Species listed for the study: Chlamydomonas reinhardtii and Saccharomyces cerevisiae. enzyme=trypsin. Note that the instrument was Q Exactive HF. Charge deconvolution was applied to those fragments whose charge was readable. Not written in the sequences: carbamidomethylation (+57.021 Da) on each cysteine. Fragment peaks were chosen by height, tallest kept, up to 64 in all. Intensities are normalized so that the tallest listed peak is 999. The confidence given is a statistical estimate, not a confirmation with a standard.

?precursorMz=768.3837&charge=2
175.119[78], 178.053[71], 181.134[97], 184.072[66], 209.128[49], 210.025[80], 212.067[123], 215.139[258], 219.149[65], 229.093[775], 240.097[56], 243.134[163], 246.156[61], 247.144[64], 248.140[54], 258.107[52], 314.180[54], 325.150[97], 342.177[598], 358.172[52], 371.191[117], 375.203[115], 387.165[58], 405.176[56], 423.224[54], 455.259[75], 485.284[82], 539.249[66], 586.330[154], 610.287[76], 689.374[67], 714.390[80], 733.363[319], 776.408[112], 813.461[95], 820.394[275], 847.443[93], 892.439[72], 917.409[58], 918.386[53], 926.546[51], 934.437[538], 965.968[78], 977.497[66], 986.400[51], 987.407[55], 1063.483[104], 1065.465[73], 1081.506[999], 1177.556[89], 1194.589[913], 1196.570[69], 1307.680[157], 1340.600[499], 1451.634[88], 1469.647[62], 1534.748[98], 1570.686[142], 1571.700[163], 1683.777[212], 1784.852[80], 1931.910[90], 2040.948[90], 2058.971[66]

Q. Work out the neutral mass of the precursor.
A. With 1.00728 as the proton mass, (m/z − 1.00728) × 2 = 1534.753 Da.

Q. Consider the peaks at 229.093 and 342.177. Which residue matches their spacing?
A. Observed difference: 113.084. Matching residue: leucine or isoleucine (L/I). Residue mass: 113.084.

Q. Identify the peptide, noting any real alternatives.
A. NNILFNSPFNEAR, secure, 99%

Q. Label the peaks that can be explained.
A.
mz,ion
175.119,y1
246.156,y2
375.203,y3
733.363,y6
820.394,y7
934.437,y8
1081.506,y9
1194.589,y10
1307.680,y11
229.093,b2
342.177,b3
455.259,b4
358.172,y3-NH3
917.409,y8-NH3
1177.556,y10-NH3
212.067,b2-NH3
325.150,b3-NH3
314.180,a3

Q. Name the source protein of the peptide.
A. ATP-dependent bile acid permease (YBT1, P32386, Saccharomyces cerevisiae), residues 791 to 803.